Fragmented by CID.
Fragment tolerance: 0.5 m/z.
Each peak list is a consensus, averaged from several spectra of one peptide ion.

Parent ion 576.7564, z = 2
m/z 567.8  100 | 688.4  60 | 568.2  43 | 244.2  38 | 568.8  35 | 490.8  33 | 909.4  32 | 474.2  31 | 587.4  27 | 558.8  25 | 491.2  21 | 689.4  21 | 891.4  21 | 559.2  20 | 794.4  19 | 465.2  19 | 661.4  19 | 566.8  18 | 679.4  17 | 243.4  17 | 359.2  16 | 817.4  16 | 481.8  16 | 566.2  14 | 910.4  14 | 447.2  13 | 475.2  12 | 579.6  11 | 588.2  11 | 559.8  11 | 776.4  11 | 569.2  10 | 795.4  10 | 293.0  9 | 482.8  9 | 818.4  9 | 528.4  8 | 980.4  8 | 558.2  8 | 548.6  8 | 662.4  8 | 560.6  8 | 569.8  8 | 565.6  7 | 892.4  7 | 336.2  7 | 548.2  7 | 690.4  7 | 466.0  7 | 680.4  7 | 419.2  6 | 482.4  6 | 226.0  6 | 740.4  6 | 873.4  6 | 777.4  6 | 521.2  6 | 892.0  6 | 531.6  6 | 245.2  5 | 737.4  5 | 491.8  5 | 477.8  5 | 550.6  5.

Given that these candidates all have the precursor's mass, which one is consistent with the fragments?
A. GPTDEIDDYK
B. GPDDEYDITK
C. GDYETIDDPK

(C)

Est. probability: 0.99
Marked peaks: 244.2 is y2, 359.2 is y3, 474.2 is y4, 587.4 is y5, 688.4 is y6, 817.4 is y7, 980.4 is y8, 490.8 is y8(2+), 336.2 is b3, 465.2 is b4, 566.2 is b5, 679.4 is b6, 794.4 is b7, 909.4 is b8, 447.2 is b4-H2O, 548.2 is b5-H2O, 661.4 is b6-H2O, 776.4 is b7-H2O, 891.4 is b8-H2O, 567.8 is precursor-H2O(2+), 475.2 is y4 13C, 662.4 is b6-H2O 13C, 680.4 is b6 13C, 689.4 is y6 13C, 777.4 is b7-H2O 13C, 795.4 is b7 13C, 818.4 is y7 13C, 910.4 is b8 13C